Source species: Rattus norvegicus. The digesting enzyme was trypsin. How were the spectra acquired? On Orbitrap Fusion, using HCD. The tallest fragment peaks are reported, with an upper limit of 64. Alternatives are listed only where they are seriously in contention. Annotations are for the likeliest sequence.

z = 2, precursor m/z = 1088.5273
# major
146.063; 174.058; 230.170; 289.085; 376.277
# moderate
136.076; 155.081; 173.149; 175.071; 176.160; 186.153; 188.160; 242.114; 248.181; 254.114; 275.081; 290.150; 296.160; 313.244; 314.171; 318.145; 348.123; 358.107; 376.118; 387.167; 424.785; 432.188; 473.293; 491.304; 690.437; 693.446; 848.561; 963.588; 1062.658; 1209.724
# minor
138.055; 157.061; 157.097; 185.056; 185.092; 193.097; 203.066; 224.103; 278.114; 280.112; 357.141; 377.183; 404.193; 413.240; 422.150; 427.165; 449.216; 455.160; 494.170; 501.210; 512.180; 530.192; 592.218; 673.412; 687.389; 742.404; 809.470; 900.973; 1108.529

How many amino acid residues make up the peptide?
Residues: 14.

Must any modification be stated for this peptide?
Yes, acetylation on the N-terminus, carbamidomethylation on C8, a TMT 6/10/11-plex tag on K12 and a TMT 6/10/11-plex tag on K14.

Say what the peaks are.
m/z 136.08: Imm-Y
m/z 146.06: a1
m/z 155.08: int(PG)
m/z 157.10: int(SP-CO)
m/z 174.06: b1
m/z 175.07: int(DS-CO)
m/z 185.06: int(DS-H2O)
m/z 185.09: int(SP)
m/z 203.07: int(DS)
m/z 224.10: int(SPG-H2O)
m/z 230.17: whole tag
m/z 242.11: int(SPG)
m/z 275.08: int(NC(cam))
m/z 278.11: int(YN)
m/z 289.09: b2
m/z 318.15: int(PGY)
m/z 348.12: a3
m/z 357.14: int(DSPG)
m/z 358.11: b3-H2O
m/z 376.12: b3
m/z 376.28: y1
m/z 422.15: int(NC(cam)F)
m/z 432.19: int(PGYN)
m/z 455.16: b4-H2O
m/z 473.29: y2-H2O
m/z 491.30: y2
m/z 512.18: b5-H2O
m/z 530.19: b5
m/z 592.22: int(PGYNC(cam))
m/z 687.39: int(VDK(tmt)D)
m/z 742.40: y8²⁺
m/z 848.56: y3
m/z 900.97: y11²⁺
m/z 963.59: y4
m/z 1062.66: y5
m/z 1209.72: y6

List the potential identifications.
(ac)-MDSPGYNC(cam)FVDK(tmt)DK(tmt), very high, 99%

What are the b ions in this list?
b1, b2, b3 and b5.